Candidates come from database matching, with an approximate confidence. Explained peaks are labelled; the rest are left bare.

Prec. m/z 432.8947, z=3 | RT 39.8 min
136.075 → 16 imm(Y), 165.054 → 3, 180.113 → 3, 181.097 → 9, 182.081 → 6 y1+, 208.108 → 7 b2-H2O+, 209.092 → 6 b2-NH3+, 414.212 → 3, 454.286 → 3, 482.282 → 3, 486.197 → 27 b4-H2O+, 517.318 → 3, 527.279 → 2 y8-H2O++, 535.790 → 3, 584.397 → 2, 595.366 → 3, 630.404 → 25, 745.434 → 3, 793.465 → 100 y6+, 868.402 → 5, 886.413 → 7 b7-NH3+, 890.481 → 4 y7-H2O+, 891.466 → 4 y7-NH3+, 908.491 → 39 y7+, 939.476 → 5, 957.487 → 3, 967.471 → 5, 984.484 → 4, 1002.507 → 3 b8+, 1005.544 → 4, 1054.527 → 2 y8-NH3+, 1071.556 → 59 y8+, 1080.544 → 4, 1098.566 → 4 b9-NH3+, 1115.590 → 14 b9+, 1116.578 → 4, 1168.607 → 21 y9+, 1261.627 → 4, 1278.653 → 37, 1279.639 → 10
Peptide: QPYDSRRVLY, probability 99%
Modifications: none
Elemental formula: C58H89N17O17
Calculated mass: 1295.6622 Da
Precursor error: +0.0 ppm
Explained intensity: 68%
Cleavages seen: 6 of 9
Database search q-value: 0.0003
Residues whose order the peaks leave open: S5-V8

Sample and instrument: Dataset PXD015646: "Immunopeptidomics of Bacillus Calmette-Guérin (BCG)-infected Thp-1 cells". The sample: organism: Homo sapiens infected with Mycobacterium bovis BCG; strain: THP-1; material: macrophage-like cells (PMA-differentiated); treatment: infection with BCG-GFP; extract: HLA class I-bound peptides (W6/32 immunoprecipitation); fraction: pooled odd HPLC fractions. Enzyme field: none; sample not digested. MS instrument: Orbitrap Fusion Lumos.